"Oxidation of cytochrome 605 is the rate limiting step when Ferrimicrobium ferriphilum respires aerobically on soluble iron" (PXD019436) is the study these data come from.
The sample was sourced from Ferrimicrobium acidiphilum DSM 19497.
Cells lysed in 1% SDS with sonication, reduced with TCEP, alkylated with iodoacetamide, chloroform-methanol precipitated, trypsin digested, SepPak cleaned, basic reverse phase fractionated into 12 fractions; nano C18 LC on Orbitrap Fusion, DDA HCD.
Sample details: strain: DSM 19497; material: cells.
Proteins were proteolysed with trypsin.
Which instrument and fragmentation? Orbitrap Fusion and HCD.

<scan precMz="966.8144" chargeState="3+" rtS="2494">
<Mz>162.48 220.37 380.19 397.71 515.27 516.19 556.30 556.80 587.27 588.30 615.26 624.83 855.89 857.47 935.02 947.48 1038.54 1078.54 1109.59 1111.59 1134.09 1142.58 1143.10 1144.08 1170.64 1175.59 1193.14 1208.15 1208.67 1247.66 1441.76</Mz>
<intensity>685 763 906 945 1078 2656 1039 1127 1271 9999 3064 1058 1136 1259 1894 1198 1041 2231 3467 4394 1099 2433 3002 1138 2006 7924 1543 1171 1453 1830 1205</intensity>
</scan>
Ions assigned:
* 1078.54 = y10
* 1175.59 = y11 +P
* 588.30 = y11^2
* 516.19 = b5
* 615.26 = b6 +V
* 380.19 = y7-18^2
* 1111.59 = y11-64
* 556.30 = y11-64^2
* 1134.09 = y24-17^2
* 587.27 = a6
* 556.80 = y11-64^2 M+1
Proposed peptide: DDVGEVPLGGTAVGTGLNAPPGFADGVLM[+15.9949]R
Conf.: low, 60%
Other possibilities: -
Precursor neutral mass: 2897.421 Da